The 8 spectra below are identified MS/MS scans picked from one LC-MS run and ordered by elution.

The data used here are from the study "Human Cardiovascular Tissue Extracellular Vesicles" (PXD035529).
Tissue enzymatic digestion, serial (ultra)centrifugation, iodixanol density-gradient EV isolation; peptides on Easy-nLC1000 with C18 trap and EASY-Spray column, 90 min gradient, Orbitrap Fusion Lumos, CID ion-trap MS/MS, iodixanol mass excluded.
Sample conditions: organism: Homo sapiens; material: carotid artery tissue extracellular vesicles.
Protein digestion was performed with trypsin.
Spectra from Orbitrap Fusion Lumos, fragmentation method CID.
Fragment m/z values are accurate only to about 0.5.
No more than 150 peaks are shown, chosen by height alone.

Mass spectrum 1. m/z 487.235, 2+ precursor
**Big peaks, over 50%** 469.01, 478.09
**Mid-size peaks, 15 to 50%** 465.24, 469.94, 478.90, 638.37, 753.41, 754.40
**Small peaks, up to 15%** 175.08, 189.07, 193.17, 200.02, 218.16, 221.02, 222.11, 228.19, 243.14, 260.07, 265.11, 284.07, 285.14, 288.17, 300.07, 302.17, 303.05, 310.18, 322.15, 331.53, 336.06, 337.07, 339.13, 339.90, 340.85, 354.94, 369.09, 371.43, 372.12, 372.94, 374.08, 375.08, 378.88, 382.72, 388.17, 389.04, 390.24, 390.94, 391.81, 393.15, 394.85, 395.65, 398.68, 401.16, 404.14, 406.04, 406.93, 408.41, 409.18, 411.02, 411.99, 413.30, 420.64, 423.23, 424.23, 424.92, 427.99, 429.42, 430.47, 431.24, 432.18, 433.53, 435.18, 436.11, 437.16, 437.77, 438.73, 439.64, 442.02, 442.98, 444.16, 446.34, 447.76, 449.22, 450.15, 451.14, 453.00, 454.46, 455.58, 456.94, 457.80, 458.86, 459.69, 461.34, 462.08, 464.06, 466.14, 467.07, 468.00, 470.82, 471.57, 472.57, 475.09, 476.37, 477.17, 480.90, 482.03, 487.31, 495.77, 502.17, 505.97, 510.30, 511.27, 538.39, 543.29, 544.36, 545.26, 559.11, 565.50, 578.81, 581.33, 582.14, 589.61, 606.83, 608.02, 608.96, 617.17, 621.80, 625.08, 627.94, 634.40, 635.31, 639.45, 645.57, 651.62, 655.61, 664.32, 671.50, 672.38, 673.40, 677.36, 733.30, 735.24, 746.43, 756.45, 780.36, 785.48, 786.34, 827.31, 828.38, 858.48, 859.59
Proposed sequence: GYDGATVYK (confidence 0.99)
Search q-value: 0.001
Ion assignments: parent-H2O²⁺ 478.09; y7 753.41; y7 13C 754.40; y6 638.37; b2 221.02; b3 336.06; a2 193.17; y4 510.30; y6 13C 639.45; y2 310.18; b4 393.15; y5 581.33; b7 664.32; y4 13C 511.27

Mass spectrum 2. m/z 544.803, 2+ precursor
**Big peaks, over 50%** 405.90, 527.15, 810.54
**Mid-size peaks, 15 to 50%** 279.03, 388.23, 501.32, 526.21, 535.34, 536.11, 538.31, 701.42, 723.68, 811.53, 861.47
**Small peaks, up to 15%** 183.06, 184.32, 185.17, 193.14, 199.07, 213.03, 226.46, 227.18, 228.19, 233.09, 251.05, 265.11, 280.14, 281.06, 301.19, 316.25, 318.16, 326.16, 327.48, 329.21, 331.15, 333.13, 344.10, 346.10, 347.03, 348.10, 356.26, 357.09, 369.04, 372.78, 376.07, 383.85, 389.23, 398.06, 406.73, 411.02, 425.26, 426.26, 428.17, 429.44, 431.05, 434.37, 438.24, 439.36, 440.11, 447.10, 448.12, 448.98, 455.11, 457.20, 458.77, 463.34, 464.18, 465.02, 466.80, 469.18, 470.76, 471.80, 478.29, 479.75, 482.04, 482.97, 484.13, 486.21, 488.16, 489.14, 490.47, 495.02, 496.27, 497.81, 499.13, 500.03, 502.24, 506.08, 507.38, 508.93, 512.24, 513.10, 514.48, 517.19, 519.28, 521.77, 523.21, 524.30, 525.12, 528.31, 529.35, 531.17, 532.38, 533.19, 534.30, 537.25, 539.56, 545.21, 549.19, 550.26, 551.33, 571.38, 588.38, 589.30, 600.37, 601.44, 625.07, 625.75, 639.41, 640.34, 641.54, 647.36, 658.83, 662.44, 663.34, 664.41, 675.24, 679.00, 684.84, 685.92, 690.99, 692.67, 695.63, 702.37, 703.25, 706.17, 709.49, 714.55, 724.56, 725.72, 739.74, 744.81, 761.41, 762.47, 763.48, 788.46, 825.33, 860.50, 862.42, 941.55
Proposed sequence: YDPIVLSPGK (confidence 0.99)
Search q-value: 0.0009
Ion assignments: y8²⁺ 405.90; y8 810.54; y4 388.23; b6 701.42; y8 13C 811.53; b2 279.03; y5 501.32; y6 600.37; b6 13C 702.37; b5 588.38; a2 251.05; y3 301.19; b7 788.46; y4 13C 389.23; y5 13C 502.24; b3 376.07; y6 13C 601.44; b5 13C 589.30

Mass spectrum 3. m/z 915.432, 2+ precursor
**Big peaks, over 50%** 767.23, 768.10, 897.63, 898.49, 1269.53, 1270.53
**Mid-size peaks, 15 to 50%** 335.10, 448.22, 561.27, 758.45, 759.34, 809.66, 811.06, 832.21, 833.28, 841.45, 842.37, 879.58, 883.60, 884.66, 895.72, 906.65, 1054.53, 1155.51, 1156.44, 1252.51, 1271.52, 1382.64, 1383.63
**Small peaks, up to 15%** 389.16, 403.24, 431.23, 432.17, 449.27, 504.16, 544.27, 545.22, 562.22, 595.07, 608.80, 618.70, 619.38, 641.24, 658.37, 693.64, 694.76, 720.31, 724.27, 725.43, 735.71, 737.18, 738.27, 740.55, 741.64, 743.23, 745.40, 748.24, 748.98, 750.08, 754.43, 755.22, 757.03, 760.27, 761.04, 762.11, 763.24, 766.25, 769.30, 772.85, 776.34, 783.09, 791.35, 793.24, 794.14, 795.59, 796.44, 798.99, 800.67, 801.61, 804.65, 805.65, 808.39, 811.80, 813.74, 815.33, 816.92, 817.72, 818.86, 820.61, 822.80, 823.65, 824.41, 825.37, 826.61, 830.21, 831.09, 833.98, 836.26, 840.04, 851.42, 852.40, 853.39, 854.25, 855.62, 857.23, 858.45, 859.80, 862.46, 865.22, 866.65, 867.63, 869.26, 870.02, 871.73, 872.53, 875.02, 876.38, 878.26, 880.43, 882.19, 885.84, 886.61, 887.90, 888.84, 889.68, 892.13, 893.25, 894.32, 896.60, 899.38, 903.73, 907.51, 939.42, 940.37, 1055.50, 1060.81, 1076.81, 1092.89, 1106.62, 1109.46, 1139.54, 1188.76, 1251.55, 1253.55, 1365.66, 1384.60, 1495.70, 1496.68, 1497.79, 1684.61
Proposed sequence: NGYLINTDNTYEGEVK (confidence 0.99)
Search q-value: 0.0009
Ion assignments: y11 1269.53; parent-H2O²⁺ 906.65; y9 1054.53; y12 1382.64; b3 335.10; y12 13C 1383.63; y5 or b5 561.27; b4 448.22; y10 1155.51; b11-NH3 or y11-NH3 1252.51; b7-NH3 759.34; b7-H2O 758.45; y10 13C 1156.44; y13 13C 1496.68; y13 1495.70; y9 13C 1055.50; b11-H2O or y11-H2O 1251.55; b7 776.34; y4 432.17; y6 724.27; y15²⁺ 858.45; y8 939.42; y7 825.37; b7-NH3 13C 760.27; y7-NH3 808.39; y8 13C 940.37; b4-NH3 431.23; b4 13C 449.27; b10 1106.62; b6-NH3 658.37

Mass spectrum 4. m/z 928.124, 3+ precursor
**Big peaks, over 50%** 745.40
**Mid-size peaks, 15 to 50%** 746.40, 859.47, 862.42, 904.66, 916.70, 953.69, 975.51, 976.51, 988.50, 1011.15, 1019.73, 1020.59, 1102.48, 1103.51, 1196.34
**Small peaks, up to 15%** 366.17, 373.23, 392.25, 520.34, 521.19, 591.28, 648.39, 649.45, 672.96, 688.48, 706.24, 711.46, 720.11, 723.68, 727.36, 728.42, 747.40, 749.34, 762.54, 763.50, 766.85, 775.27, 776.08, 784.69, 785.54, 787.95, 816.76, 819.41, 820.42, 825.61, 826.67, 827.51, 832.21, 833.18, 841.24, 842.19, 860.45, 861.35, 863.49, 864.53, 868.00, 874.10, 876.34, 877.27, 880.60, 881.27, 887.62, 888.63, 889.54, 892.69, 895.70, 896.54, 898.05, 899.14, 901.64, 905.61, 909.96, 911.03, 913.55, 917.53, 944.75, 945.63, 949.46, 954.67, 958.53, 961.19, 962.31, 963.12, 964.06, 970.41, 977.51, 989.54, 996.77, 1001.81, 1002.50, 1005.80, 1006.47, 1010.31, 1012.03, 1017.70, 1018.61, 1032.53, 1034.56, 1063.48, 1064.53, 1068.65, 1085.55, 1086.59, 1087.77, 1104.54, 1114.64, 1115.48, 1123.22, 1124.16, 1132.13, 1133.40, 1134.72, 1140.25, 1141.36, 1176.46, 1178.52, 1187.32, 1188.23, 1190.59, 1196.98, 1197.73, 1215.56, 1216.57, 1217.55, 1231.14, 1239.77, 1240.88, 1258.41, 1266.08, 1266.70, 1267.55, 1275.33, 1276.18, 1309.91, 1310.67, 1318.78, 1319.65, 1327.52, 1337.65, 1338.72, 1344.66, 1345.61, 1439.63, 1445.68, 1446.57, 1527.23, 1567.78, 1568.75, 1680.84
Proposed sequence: VNDKYELLGTGFTELNENPGAQSASK (confidence 0.99)
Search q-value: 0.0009
Ion assignments: y8 745.40; y9 859.47; b18²⁺ 1019.73; y8 13C 746.40; y11 1102.48; b8 975.51; y18²⁺ 904.66; b8 13C 976.51; y10 988.50; y11 13C 1103.51; b17-H2O²⁺ 953.69; b7 862.42; b22²⁺ 1196.34; b16²⁺ 898.05; y9 13C 860.45; y19²⁺ 961.19; b15²⁺ 841.24; y4 392.25; b15-H2O²⁺ 832.21; y12 1215.56; b7 13C 863.49; y13 1344.66; y10 13C 989.54; y20²⁺ 1017.70; y5 520.34; y17²⁺ 876.34; y12 13C 1216.57; y7 648.39; y14 1445.68; b6 749.34; y13 13C 1345.61; y6 591.28; y14 13C 1446.57; b12 1337.65; b9 1032.53; b8-NH3 958.53; y8-H2O 727.36; b11 1190.59; b12 13C 1338.72; y5 13C 521.19; b15 1680.84; y10-H2O 970.41; b14 1567.78

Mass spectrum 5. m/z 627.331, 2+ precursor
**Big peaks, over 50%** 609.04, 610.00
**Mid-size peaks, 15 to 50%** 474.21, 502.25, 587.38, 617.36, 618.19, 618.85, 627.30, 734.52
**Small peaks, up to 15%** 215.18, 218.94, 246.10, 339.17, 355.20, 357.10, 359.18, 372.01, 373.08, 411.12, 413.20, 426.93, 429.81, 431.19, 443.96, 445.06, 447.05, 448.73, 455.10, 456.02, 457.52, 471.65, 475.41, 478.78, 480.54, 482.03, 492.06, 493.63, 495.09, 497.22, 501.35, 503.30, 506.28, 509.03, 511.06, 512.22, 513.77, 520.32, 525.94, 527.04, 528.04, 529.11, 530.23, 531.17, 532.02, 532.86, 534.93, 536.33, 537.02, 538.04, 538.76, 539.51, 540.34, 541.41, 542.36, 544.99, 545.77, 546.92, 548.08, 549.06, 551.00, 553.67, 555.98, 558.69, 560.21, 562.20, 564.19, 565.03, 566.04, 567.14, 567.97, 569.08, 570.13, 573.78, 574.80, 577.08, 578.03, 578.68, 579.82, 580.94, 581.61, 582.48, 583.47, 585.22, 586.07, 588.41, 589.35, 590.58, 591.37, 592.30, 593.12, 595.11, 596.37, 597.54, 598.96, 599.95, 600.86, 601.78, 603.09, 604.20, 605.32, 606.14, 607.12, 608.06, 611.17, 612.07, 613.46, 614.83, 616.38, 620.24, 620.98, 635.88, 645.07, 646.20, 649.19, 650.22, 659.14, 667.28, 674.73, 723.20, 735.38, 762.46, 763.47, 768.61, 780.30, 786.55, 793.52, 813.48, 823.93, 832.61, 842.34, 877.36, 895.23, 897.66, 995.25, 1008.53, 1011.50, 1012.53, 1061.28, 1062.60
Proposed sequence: EINYFLDLAR (confidence 0.99)
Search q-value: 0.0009
Ion assignments: parent-H2O²⁺ 618.19; y6 734.52; y4 474.21; y5 587.38; b4-H2O 502.25; b5-H2O 649.19; b4 520.32; y8 1011.50; y6 13C 735.38; y5 13C 588.41; y2 246.10; b3-H2O 339.17; y4 13C 475.41; b5 667.28; a2 215.18; b8 1008.53

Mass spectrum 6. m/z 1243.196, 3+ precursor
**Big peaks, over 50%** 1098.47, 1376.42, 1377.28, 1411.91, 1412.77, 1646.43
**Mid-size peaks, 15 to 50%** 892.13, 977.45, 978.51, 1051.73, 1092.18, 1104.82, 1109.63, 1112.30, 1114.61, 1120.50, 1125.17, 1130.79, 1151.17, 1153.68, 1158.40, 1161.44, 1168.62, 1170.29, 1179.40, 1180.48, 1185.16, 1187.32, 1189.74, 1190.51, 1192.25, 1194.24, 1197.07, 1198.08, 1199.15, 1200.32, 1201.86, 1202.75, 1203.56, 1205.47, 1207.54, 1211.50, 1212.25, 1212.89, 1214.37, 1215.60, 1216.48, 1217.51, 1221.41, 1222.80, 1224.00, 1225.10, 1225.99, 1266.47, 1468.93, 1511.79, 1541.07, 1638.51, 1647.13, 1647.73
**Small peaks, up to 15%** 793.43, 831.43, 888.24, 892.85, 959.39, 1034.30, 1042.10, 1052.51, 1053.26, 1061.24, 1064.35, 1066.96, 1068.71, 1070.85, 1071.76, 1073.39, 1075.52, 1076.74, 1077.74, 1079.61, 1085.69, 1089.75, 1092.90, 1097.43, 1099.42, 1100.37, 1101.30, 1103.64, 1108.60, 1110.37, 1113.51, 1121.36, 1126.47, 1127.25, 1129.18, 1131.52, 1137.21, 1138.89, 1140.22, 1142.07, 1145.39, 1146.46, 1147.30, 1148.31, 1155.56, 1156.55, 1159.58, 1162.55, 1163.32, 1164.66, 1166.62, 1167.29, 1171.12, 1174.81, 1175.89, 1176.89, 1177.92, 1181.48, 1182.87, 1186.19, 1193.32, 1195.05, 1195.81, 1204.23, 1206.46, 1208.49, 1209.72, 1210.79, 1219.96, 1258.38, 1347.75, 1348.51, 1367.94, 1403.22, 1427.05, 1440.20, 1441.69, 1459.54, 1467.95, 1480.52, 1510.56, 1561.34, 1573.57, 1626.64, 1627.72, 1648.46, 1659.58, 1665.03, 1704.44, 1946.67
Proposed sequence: GTYDPDGSIAGYQWDFGDGSDFSSEQNPSHVYTK (confidence 0.90)
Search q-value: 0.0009
Ion assignments: y24²⁺ or y12 1376.42; y30²⁺ 1646.43; y25²⁺ 1411.91; y10 1202.75; b29²⁺ 1541.07; b10 977.45; y19²⁺ 1051.73; y10 13C 1203.56; y27²⁺ or b14 1511.79; b10 13C 978.51; b15 1626.64; b10-H2O 959.39; y23²⁺ 1347.75; y7 831.43; b15 13C 1627.72; b23²⁺ 1219.96; b8 793.43; y9 1073.39

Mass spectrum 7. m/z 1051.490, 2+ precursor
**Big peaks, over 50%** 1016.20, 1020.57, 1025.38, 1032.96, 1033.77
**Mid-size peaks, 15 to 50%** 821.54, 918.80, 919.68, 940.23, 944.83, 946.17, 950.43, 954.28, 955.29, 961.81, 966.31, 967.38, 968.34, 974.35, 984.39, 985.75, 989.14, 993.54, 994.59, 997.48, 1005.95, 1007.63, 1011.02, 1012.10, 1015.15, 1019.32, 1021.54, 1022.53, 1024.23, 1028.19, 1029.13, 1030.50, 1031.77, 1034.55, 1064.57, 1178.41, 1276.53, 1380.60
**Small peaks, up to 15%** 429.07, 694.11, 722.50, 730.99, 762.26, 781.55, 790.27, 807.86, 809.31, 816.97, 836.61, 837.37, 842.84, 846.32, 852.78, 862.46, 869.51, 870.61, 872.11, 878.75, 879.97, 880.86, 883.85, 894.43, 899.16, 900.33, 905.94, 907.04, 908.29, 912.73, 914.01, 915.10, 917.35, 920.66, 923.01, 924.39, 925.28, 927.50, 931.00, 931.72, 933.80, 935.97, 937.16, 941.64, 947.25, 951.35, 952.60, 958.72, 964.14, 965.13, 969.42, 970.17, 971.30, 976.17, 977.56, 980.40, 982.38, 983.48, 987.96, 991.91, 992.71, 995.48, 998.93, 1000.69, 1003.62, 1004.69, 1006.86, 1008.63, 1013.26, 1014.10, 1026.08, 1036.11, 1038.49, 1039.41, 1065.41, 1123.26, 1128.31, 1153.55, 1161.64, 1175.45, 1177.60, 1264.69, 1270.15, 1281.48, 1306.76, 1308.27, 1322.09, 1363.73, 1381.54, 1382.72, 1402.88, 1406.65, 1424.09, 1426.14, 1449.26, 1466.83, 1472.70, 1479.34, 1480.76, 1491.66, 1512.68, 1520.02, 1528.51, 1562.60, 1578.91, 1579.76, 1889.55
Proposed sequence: ASDSYSSQVLNEVM[Oxidation]EGLTR (confidence 0.99)
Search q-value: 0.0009
Ion assignments: b10-H2O 1020.57; y18²⁺ 1016.20; y9 1064.57; b10-H2O 13C 1021.54; y8 950.43; y11 1276.53; y7 821.54; b13 1380.60; b9 925.28; y13 1491.66; y6 722.50; y14 13C 1579.76; y10 1177.60; y9 13C 1065.41; y14 1578.91; b10 1038.49; y8 13C 951.35; b8-NH3 809.31; b10 13C 1039.41; b12 1281.48; b13 13C 1381.54

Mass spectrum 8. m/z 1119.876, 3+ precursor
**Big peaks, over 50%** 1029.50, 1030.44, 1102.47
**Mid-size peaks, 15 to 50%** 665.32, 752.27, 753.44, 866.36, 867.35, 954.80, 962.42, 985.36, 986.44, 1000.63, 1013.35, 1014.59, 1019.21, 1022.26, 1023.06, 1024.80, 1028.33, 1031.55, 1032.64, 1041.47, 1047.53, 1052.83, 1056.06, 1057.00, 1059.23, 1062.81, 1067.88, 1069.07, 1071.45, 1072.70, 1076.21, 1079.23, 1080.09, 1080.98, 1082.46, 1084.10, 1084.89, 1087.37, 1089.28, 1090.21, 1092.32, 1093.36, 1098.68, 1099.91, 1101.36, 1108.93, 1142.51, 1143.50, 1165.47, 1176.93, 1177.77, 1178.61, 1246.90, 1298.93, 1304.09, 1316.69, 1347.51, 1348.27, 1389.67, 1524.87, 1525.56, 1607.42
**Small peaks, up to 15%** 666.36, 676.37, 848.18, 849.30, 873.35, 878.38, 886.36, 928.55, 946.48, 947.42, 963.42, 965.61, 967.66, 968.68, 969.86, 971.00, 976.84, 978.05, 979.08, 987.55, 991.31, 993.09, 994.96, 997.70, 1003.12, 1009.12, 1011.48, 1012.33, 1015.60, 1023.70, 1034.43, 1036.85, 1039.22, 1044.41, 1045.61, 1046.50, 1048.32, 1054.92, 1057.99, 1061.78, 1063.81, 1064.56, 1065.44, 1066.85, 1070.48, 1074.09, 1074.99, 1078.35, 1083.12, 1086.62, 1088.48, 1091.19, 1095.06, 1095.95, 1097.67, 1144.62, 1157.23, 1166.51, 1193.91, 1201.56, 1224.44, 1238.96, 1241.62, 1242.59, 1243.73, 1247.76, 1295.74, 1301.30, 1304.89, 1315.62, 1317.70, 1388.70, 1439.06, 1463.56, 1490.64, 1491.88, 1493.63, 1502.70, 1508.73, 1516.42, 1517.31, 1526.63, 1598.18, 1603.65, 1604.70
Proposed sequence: VYGIDKPLEEGNPDDILTM[Oxidation]VIYNSPEEYK (confidence 0.90)
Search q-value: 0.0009
Ion assignments: y8 1029.50; y8 13C 1030.44; y7 866.36; b24²⁺ 1347.51; b21²⁺ 1165.47; y17²⁺ 1022.26; y9 1142.51; b27²⁺ 1524.87; y6 752.27; y7 13C 867.35; b22²⁺ 1246.90; y5 665.32; b19²⁺ 1059.23; y18²⁺ 1079.23; b12 1315.62; y10 1241.62; y11 1388.70; b11 1201.56; b6 676.37; y10 13C 1242.59; b16²⁺ 878.38; b8 886.36; y7-H2O 848.18; y25²⁺ 1463.56